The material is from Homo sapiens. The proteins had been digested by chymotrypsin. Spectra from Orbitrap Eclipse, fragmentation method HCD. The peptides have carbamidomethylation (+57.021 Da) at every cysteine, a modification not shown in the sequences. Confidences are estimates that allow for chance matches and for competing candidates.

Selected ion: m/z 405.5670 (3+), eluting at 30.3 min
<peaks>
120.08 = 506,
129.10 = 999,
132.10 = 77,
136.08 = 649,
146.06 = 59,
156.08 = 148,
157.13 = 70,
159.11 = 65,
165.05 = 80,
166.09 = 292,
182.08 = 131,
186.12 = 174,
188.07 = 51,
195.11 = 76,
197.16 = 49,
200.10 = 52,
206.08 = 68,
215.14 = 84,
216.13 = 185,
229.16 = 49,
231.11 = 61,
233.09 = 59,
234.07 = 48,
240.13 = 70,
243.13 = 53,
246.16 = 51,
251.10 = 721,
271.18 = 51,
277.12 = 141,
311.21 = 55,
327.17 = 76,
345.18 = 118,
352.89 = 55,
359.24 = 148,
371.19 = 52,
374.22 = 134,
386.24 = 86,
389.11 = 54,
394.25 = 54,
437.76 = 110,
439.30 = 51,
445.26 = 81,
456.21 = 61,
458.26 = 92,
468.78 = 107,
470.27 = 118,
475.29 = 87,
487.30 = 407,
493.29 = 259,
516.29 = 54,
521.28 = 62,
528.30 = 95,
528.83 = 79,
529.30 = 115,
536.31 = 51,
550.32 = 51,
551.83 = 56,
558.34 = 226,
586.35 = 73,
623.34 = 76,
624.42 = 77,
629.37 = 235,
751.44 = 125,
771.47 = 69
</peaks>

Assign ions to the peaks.
y_1: 132.10
y_3: 359.24
y_4: 487.30
y_5: 558.34
y_6: 629.37
b_2: 216.13
b_3: 345.18
b_4: 458.26
y_2-NH3: 271.18
y_4-NH3: 470.27
b_3-H2O: 327.17

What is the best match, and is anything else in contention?
SKELQAAQARL (firm, 99%)

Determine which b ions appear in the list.
b2, b3 and b4.

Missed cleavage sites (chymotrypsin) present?
The peptide has 1, after L4.

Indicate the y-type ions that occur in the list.
y1, y3, y4, y5 and y6.

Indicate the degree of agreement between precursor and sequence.
The m/z calculates to 405.5666, so the error is +1.1 ppm.